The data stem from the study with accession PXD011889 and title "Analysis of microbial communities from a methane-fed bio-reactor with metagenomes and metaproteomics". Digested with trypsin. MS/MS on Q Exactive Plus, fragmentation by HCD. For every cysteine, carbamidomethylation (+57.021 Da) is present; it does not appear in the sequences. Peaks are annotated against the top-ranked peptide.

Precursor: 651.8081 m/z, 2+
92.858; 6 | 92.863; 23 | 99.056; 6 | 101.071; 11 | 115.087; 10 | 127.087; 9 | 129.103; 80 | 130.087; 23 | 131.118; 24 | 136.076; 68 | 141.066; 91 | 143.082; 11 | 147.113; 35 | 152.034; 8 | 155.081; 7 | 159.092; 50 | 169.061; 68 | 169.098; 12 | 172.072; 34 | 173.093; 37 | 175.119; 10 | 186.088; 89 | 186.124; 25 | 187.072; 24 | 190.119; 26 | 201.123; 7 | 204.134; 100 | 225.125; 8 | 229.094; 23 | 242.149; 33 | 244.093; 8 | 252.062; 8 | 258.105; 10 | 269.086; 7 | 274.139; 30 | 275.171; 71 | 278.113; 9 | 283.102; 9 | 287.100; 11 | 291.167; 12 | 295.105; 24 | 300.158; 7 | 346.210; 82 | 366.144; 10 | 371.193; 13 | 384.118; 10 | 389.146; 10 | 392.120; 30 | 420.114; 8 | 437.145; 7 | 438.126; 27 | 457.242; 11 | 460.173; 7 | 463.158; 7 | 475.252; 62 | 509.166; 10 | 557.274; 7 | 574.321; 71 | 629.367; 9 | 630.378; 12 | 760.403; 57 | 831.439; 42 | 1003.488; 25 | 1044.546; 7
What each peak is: 115.087 int AA-CO | 129.103 y1-H2O | 130.087 y1-NH3 | 143.082 int AA | 147.113 y1 | 159.092 imm W | 169.061 b2-NH3 | 172.072 int NG | 186.088 b2 | 186.124 y2-H2O | 187.072 int DA | 204.134 y2 | 229.094 int NN | 244.093 int GDA | 275.171 y3 | 283.102 b3-NH3 | 287.100 int NGD | 300.158 int VEA | 346.210 y4 | 371.193 int VEAA | 457.242 y5-H2O | 475.252 y5 | 574.321 y6 | 760.403 y7 | 831.439 y8 | 1003.488 y10
Candidate peptides:
* ANNGDAWVEAAGK, 0.99
Formula: C55H83N17O20
Theoretical neutral mass: 1301.6000 Da
Matched intensity: 62%
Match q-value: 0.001
Source protein: Chaperone protein DnaK (dnaK_1, A0A9W6GRY0)
Location: 96-108
Observed mass: 1301.602 Da
Residues whose order the peaks leave open: A1-N2, G4-D5